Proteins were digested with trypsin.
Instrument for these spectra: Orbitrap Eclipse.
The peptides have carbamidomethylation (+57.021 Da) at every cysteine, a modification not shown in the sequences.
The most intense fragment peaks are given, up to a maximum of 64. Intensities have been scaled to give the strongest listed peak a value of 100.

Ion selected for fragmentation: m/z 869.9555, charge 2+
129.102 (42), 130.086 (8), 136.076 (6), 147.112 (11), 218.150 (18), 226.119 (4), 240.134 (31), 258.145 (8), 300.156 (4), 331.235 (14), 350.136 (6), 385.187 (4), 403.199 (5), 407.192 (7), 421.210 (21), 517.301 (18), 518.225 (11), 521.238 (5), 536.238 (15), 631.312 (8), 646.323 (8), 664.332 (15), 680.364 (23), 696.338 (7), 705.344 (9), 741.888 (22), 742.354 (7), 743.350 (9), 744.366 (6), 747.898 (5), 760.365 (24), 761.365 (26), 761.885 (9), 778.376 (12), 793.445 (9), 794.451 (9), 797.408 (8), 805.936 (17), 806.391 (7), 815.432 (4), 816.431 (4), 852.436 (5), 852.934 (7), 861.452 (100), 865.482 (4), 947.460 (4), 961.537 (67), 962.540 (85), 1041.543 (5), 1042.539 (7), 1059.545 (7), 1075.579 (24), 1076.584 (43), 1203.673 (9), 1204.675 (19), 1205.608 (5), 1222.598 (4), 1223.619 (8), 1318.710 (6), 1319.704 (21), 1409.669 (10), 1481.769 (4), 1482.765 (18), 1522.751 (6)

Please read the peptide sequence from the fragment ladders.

From precursor m/z 869.9555 and charge 2+, the neutral mass comes to 1737.896 Da.

y ladder, starting at 19.018 for water plus a proton, read from the C-terminus:
y1 147.112: +128.094 = K
y2 218.150: +71.038 = A
y3 331.235: +113.085 = L/I
y 517.301: +186.066 = a gap that could be W, or A + D, or E + G
y 680.364: +163.063 = Y
y 793.445: +113.081 = L/I
y 961.537: +168.092 = a gap that could be A + P
y 1075.579: +114.042 = N
y 1203.673: +128.094 = K
y 1318.710: +115.037 = D
y 1481.769: +163.059 = Y
Whole peptide (MH+) minus the last y ion: 257.13 = a gap that could be A + W, or E + K, or R + T

b-ion series, N-terminus onward, starting at 1.007 (a proton):
b2 258.145: +257.138 = a gap that could be E + K, or R + T
b3 421.210: +163.065 = Y
b4 536.238: +115.028 = D
b5 664.332: +128.094 = K
b6 778.376: +114.044 = N
b 1059.545: +281.169 = an unread stretch
b 1222.598: +163.053 = Y

From these steps alone: [257.138 Da]YDKN[168.092 Da]LY[186.066 Da]LAK. L stands for leucine or isoleucine, which have the same mass.

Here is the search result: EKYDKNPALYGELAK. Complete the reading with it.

257.138 Da is EK, whose residues add up to 257.138.
168.092 Da is PA, whose residues add up to 168.090.
186.066 Da is GE, whose residues add up to 186.064.
Total: 1737.894 Da calculated, 1737.896 Da from the precursor.

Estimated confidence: 99%
Peak annotations: 129.102 y1-H2O+; 130.086 y1-NH3+; 136.076 Y immonium; 147.112 y1+; 218.150 y2+; 240.134 b2-H2O+; 258.145 b2+; 300.156 int. GEL; 331.235 y3+; 350.136 int. YGE; 403.199 b3-H2O+; 407.192 int. KYD; 421.210 b3+; 517.301 y5+; 518.225 b4-H2O+; 521.238 int. YDKN; 536.238 b4+; 631.312 b11-H2O++; 646.323 b5-H2O+; 664.332 b5+; 680.364 y6+; 760.365 b6-H2O+; 778.376 b6+; 793.445 y7+; 861.452 precursor-NH3++; 961.537 y9+; 1041.543 b9-H2O+; 1059.545 b9+; 1075.579 y10+; 1203.673 y11+; 1222.598 b10+; 1318.710 y12+; 1481.769 y13+